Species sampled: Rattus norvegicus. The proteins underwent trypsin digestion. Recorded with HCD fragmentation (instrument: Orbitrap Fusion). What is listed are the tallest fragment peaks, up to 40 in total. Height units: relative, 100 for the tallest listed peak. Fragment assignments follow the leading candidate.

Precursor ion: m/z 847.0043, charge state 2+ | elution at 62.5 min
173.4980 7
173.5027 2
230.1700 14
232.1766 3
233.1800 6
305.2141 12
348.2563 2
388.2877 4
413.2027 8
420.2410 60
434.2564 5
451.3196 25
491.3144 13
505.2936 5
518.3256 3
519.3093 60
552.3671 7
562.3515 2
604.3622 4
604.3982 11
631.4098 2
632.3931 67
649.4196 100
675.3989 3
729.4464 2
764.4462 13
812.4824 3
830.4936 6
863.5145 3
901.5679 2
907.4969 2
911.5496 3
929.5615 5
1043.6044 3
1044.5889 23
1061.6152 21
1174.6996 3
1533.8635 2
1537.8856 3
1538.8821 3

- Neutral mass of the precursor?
  A neutral mass of 1691.994 Da follows from (m/z − 1.00728) × 2.

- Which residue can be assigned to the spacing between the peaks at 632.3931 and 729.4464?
  Here the gap is 97.0533, a match for proline (P) with its residue mass of 97.0528.

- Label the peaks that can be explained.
  649.4196 (y_3) | 632.3931 (b_3) | 420.2410 (b_1) | 519.3093 (b_2) | 451.3196 (y_1) | 1044.5889 (b_7) | 1061.6152 (y_7) | 764.4462 (y_4) | 491.3144 (a_2) | 305.2141 (whole tag) | 604.3982 (a_3) | 413.2027 (internal PTVD) | 552.3671 (y_2) | 830.4936 (b_5) | 929.5615 (b_6) | 911.5496 (b_6-H2O) | 1174.6996 (y_8) | 1043.6044 (y_7-H2O) | 863.5145 (y_5) | 812.4824 (b_5-H2O) | 631.4098 (y_3-H2O) | 729.4464 (b_4) | 901.5679 (a_6)

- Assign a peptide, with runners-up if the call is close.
  [TMTpro]-DVLPTVDPTK[TMTpro]
Estimated probability: 0.99
Other contenders: -

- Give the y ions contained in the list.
  y1, y2, y3, y4, y5, y7 and y8.

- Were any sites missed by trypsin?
  There are none.